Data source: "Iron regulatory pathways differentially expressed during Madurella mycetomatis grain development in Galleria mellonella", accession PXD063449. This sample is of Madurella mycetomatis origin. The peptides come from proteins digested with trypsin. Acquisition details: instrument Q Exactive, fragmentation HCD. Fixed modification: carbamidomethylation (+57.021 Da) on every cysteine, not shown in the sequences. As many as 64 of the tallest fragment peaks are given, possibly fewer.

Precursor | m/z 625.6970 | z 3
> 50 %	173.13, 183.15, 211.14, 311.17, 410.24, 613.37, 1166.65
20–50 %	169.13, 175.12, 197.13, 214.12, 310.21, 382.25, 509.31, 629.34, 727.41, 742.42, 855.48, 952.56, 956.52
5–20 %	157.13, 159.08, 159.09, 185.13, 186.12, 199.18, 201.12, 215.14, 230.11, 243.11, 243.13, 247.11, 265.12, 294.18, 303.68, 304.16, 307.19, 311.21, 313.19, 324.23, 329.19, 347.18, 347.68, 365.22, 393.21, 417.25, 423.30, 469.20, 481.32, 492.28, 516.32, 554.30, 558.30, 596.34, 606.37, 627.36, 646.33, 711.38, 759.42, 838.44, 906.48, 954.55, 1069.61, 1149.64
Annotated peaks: 173.13 a2 | 175.12 y1 | 201.12 b2 | 304.16 y2 | 307.19 y5++ | 310.21 internal-IPV | 311.17 internal-PVN | 313.19 internal-VNV | 410.24 internal-PVNV | 417.25 y3 | 509.31 internal-PVNVV | 516.32 y4 | 596.34 y5-NH3 | 613.37 y5 | 727.41 y6 | 838.44 y7-NH3 | 956.52 y8 | 1069.61 y9 | 1149.64 y10-NH3 | 1166.65 y10
Top candidate: SIPVNVVPITQNPVIER 99%
Modifications: none
Theoretical neutral mass: 1874.0625 Da
Precursor error: +3.5 ppm
Backbone bonds with an ion: 10 of 16
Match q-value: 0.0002
Taxon: Madurella mycetomatis
Neutral mass: 1874.069 Da
Order taken from the database: S1-I2, P3-V7, T10-Q11